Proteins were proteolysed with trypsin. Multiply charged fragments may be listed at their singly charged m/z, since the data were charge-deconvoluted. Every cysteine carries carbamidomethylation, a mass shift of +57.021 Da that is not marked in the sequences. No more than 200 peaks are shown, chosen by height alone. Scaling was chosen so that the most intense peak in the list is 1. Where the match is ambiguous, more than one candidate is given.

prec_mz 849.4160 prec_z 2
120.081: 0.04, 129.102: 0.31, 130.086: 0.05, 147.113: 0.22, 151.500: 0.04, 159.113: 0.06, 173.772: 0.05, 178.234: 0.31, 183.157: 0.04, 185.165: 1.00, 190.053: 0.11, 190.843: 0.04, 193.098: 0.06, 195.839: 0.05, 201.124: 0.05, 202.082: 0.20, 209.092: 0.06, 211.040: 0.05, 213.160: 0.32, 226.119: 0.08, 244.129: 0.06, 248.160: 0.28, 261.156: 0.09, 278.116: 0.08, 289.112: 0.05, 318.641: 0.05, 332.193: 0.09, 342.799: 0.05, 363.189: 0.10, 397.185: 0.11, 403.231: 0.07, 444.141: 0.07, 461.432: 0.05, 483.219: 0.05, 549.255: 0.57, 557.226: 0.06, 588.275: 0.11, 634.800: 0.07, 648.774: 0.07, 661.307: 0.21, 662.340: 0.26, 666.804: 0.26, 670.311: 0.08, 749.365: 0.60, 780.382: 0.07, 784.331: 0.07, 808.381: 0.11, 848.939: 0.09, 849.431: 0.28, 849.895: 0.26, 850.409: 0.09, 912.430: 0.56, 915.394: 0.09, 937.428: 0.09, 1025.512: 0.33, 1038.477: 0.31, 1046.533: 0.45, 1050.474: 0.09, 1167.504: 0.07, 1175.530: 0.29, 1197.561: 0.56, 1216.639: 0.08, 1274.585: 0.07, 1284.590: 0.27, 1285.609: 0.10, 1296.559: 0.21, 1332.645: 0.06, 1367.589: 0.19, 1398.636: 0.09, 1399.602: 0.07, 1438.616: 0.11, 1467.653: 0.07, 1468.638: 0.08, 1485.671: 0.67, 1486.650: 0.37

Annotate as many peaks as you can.
147.113 (y1) | 248.160 (y2) | 363.189 (y3) | 549.255 (y5) | 662.340 (y6) | 749.365 (y7) | 912.430 (y8) | 1025.512 (y9) | 1197.561 (y11) | 1284.590 (y12) | 1398.636 (y13) | 1485.671 (y14) | 213.160 (b2) | 129.102 (y1-18) | 130.086 (y1-17) | 1467.653 (y14-18) | 1468.638 (y14-17) | 185.165 (a2) | 201.124 (IS internal) | 202.082 (SN internal) | 289.112 (SNS internal)

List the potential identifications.
VISNSGDLYSLGEDTK
Posterior probability: 99%
Not ruled out: nothing close